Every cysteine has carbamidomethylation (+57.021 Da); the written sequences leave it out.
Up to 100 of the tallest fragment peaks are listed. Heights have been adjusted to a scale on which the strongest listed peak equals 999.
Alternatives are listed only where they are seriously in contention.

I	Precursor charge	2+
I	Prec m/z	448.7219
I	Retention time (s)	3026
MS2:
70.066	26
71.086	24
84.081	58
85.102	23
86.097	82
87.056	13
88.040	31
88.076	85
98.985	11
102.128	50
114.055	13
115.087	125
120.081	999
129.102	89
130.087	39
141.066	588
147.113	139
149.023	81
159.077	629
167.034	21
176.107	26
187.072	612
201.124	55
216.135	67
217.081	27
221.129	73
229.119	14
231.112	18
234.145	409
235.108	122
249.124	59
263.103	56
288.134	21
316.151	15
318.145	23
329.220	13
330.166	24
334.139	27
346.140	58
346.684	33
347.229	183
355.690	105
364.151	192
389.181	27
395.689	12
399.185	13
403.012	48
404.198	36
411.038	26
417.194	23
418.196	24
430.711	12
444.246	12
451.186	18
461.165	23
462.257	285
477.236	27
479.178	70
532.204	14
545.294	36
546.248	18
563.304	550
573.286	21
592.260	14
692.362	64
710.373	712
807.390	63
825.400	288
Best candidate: ADFTDISK [99%]
Bond coverage: 7 of 7
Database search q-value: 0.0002
Source protein: Albumin (ALB, P49065)
Position in protein: 250-257
Protein's organism: Oryctolagus cuniculus
Stretches of unproven order: none
Fragment assignments:
84.081 immonium K-NH3
86.097 immonium L/I
88.040 immonium D
120.081 immonium F
129.102 y1-H2O+
130.087 y1-NH3+
147.113 y1+
159.077 a2+
187.072 b2+
201.124 internal-IS
216.135 y2-H2O+
217.081 internal-TD
221.129 internal-FT-CO
229.119 internal-DI
231.112 internal-FT-H2O
234.145 y2+
235.108 internal-DF-CO
249.124 internal-FT
263.103 internal-DF
316.151 internal-DIS
329.220 y3-H2O+
330.166 internal-TDI
334.139 b3+
346.140 internal-DFT-H2O
346.684 y6-H2O++
347.229 y3+
355.690 y6++
364.151 internal-DFT
404.198 y7-H2O++
444.246 y4-H2O+
462.257 y4+
477.236 internal-FTDI
479.178 internal-DFTD
532.204 b5-H2O+
545.294 y5-H2O+
563.304 y5+
692.362 y6-H2O+
710.373 y6+
807.390 y7-H2O+
825.400 y7+

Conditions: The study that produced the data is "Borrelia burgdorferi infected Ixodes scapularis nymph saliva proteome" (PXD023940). The protease used was trypsin. The instrument used was Q Exactive.